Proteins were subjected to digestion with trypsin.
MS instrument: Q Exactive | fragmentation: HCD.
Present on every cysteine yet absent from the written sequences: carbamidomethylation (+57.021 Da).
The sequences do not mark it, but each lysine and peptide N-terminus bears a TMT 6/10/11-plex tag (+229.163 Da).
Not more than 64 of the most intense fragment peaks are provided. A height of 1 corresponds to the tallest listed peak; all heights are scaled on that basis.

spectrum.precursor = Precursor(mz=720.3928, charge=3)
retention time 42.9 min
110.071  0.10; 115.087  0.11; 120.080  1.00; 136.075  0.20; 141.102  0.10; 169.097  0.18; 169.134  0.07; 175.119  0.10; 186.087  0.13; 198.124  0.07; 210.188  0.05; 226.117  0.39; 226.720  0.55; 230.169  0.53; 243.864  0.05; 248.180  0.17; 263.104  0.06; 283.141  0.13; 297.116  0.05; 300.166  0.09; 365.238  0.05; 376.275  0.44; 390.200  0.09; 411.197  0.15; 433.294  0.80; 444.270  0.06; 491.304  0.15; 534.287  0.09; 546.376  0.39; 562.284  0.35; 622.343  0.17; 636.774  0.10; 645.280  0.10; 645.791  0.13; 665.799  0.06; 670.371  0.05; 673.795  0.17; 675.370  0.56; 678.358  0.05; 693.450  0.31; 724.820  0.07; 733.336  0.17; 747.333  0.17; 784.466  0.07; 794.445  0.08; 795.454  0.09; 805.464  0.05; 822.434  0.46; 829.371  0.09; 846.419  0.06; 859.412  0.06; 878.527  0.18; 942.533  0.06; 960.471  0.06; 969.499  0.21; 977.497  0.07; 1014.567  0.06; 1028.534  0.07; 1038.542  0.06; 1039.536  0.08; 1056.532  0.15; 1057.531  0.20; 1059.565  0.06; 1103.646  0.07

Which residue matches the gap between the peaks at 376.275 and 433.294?
Between the peaks lies a gap of 57.019, matching glycine (G), for which the residue mass is 57.021.

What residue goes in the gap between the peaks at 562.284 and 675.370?
Observed 113.086, residue mass 113.084, matched to leucine or isoleucine (L/I).

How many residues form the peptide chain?
A total of 15 residues.

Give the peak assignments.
{"immonium F": 120.08, "int QG": 186.09, "int PQ-CO": 198.12, "int PQ": 226.12, "whole tag": 230.17, "int PQG": 283.14, "y1": 376.28, "b1": 390.20, "int PQGQ": 411.20, "y2": 433.29, "a3": 534.29, "y3": 546.38, "b3": 562.28, "b4": 675.37, "y4": 693.45, "a5": 794.45, "b5": 822.43, "y6": 878.53, "b6": 969.50, "a7": 1028.53, "b7-H2O": 1038.54, "b7-H2O isotope": 1039.54, "b7": 1056.53, "y8": 1103.65}

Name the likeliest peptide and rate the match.
1) CTALFFSPQGQFLGK (prob. 99%)